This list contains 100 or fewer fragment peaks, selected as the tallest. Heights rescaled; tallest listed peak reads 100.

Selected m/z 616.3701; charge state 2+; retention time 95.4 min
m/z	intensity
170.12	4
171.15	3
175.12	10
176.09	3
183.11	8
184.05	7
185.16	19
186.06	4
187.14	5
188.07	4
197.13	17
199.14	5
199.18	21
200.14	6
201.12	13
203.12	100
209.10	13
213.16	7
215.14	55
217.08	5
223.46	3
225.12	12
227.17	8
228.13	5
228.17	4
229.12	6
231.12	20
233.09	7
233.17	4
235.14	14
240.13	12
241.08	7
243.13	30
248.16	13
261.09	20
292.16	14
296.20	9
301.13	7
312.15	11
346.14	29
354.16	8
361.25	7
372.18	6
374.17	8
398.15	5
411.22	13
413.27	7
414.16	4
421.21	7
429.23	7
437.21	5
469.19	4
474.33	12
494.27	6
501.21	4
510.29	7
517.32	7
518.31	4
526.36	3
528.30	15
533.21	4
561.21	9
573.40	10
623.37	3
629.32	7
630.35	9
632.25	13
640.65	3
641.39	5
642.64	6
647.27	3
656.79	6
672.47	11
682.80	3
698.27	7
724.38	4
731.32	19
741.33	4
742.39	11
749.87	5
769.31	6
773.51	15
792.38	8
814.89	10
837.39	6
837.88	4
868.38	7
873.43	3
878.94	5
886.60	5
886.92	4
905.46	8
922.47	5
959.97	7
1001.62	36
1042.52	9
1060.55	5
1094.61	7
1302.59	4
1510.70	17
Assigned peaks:
y2	248.16
y3	361.25
y4	474.33
y5	573.40
y6	672.47
y7	773.51
y8	886.60
y9	1001.62
b2	231.12
b3	346.14
a2	203.12
int. LTVV	413.27
int. VDLT	429.23
Peptide candidates:
- MVDLTVVILTK	secure
Formula: C56H102N12O16S
Mass error: -0.1 ppm
Matched intensity: 27%
Cleavages seen: 8 of 10
From protein: Glycosyl transferase 2 family protein (BG04_3423, A0A0B6AFB4)
Position in protein: 1-11
Organism: Priestia megaterium
Measured neutral mass: 1230.726 Da

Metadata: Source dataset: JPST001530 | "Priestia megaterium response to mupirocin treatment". The sample was sourced from Priestia megaterium NBRC 15308 = ATCC 14581. Enzyme: trypsin. What were the spectra measured on? Q Exactive.